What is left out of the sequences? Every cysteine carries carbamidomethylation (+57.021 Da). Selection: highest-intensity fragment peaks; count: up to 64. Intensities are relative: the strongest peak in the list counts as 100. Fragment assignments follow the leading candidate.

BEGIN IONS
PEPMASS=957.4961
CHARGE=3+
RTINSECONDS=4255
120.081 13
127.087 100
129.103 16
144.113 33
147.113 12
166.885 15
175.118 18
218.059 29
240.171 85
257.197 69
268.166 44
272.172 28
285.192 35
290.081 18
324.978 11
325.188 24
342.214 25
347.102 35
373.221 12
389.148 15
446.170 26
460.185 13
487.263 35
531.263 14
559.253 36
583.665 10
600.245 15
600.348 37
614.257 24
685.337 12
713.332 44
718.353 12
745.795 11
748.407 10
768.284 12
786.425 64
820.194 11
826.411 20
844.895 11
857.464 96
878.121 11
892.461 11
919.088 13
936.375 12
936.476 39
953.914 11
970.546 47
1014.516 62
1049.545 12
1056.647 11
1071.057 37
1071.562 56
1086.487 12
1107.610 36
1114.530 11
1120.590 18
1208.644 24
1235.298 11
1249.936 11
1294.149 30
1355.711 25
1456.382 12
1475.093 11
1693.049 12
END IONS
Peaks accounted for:
imm. F: 120.081
a1: 144.113
y1: 175.118
int. GC: 218.059
a2: 257.197
b2-NH3: 268.166
y2: 272.172
b2: 285.192
int. CE: 290.081
b3-NH3: 325.188
b3: 342.214
int. GCE: 347.102
y3: 373.221
int. CEV: 389.148
int. GCEV: 446.170
int. LGCE: 460.185
y4: 487.263
y5: 600.348
b5-NH3: 614.257
b13-H2O^2: 685.337
b6-NH3: 713.332
y6: 786.425
b7-NH3: 826.411
y7: 857.464
y16^2: 936.476
y8: 970.546
y18^2: 1014.516
y19^2: 1071.057
y19^2 13C: 1071.562
y9: 1107.610
y20^2: 1120.590
y10: 1208.644
y11: 1355.711
First choice: [Carbamyl]-KLGCEVLGVSVDSQFTHLAWINTPR - 99%
Bond coverage: 17 of 24
Protein's organism: Homo sapiens

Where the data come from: Taxonomy: Homo sapiens. Recorded for this sample: clinical group: histologically normal; time: adult; material: CD4+ T cells; extract: SDS-PAGE gel protein fractionation; method: gel fractionation, LTQ Orbitrap Velos; fraction: 11. Protease for the digest: trypsin. Fragmentation was done with HCD.